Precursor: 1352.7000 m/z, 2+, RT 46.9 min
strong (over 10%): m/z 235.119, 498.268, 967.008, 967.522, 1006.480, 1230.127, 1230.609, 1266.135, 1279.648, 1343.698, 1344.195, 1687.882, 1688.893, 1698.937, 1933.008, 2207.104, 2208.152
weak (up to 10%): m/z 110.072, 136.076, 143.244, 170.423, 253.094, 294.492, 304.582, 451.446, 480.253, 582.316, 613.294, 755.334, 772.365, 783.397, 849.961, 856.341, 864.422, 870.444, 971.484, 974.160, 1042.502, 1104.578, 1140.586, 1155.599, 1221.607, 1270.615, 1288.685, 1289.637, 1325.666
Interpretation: GVVNC(+57.02)LEPHPHLPVLATSGLDHDVK
Assignment confidence: 0.90
Formula: C119H190N34O36S | Theoretical neutral mass: 2703.3803 Da | Precursor error: +1.9 ppm | Bonds covered: 11 of 24 | Protein's organism: Homo sapiens | Precursor neutral mass: 2703.385 Da | Residues whose order the peaks leave open: G1-E7, P8-H9, P10-V14, G19-L20, H22-D23
Assigned peaks:
110.072: immonium H
235.119: internal PH
253.094: internal DH
480.253: y4-H2O+
498.268: y4+
582.316: internal PHPHL
613.294: y5+
755.334: b7-NH3+
772.365: b7+
783.397: y7+
849.961: y16++
870.444: y8+
967.008: y18++
971.484: y9+
1006.480: b9+
1042.502: y10+
1155.599: y11+
1221.607: b23-NH3++
1230.127: b23++
1266.135: y23-NH3++
1270.615: b24-H2O++
1279.648: b24++
1343.698: precursor-H2O++
1344.195: precursor-NH3++
1698.937: y16+
1933.008: y18+
2207.104: b21+

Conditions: Source species: Homo sapiens. Dissociation method: HCD.